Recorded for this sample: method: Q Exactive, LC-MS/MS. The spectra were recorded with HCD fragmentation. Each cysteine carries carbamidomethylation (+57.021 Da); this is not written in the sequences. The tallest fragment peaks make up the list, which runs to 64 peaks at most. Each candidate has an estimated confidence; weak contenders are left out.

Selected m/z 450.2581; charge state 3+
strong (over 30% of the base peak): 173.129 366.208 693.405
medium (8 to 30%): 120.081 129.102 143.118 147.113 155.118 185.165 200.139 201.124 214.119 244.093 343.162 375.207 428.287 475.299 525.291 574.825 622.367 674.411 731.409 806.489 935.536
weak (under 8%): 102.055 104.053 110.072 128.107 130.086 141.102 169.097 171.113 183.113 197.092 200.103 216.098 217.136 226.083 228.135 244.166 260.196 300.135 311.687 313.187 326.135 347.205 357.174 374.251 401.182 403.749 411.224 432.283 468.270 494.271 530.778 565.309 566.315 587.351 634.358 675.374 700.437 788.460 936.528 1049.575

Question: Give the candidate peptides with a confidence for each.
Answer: {"SLVNELAFTARK": "99%"}

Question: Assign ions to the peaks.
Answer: 102.055: Imm-E; 120.081: Imm-F; 129.102: y_1-H2O; 130.086: y_1-NH3; 147.113: y_1; 173.129: a_2; 183.113: b_2-H2O; 201.124: b_2; 214.119: internal-VN; 216.098: internal-NE-CO; 226.083: internal-NE-H2O; 244.093: internal-NE; 311.687: y_5^2; 343.162: internal-VNE; 347.205: y_6^2; 374.251: y_3; 403.749: y_7^2; 468.270: y_8^2; 475.299: y_4; 525.291: y_9^2; 566.315: y_10-NH3^2; 574.825: y_10^2; 622.367: y_5; 693.405: y_6; 806.489: y_7; 935.536: y_8; 1049.575: y_9

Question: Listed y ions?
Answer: y1, y3, y4, y5, y6, y7, y8, y9 and y10.

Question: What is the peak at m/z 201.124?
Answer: m/z 201.124 is due to b_2, that is, the first 2 residues (SL), charge 1+.